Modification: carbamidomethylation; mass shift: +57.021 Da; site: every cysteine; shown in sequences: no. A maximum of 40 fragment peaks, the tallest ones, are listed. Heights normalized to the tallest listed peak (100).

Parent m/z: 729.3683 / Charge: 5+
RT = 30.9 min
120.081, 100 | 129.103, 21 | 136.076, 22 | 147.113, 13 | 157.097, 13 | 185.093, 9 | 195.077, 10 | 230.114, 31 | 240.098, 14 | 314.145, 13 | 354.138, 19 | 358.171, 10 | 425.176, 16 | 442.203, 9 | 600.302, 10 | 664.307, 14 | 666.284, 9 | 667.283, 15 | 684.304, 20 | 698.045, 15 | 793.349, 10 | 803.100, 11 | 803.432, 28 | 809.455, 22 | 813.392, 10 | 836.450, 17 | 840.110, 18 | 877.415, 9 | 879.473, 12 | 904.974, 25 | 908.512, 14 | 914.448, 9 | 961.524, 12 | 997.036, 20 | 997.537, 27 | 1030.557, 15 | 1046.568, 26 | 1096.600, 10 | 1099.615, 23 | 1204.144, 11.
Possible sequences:
1. QQNAQGGFSSTQDTVVALHALSRYGAATFTRTEK as its M+2 isotope | 90%
Elemental formula: C156H246N48O53
Backbone bonds with an ion: 10 of 33
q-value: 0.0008
Source protein: Pregnancy zone protein (PZP, P20742)
Taxon: Homo sapiens
Order taken from the database: Q1-A4, Q5-G7, F8-S10, T11-Q12, D13-V15, A20-E33
Fragment matches:
120.081, 100 immonium F | 129.103, 21 y1-H2O | 136.076, 22 immonium Y | 147.113, 13 y1 | 157.097, 13 n/a | 185.093, 9 n/a | 195.077, 10 n/a | 230.114, 31 internal TQ | 240.098, 14 b2-NH3 | 314.145, 13 internal QNA | 354.138, 19 b3-NH3 | 358.171, 10 n/a | 425.176, 16 b4-NH3 | 442.203, 9 b4 | 600.302, 10 n/a | 664.307, 14 n/a | 666.284, 9 b7-H2O | 667.283, 15 b7-NH3 | 684.304, 20 b7 | 698.045, 15 y19^3 | 793.349, 10 n/a | 803.100, 11 y22^3 | 803.432, 28 y22^3 isotope | 809.455, 22 n/a | 813.392, 10 n/a | 836.450, 17 y15^2 | 840.110, 18 n/a | 877.415, 9 n/a | 879.473, 12 y24^3 | 904.974, 25 y16^2 | 908.512, 14 n/a | 914.448, 9 n/a | 961.524, 12 y17^2 | 997.036, 20 y18^2 | 997.537, 27 y18^2 isotope | 1030.557, 15 n/a | 1046.568, 26 y19^2 | 1096.600, 10 n/a | 1099.615, 23 n/a | 1204.144, 11 y22^2.

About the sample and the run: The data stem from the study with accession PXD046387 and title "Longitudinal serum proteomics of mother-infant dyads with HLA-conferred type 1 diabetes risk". The analysed material came from Homo sapiens. Digestion enzyme: trypsin. How were the spectra acquired? On Q Exactive HF, using HCD.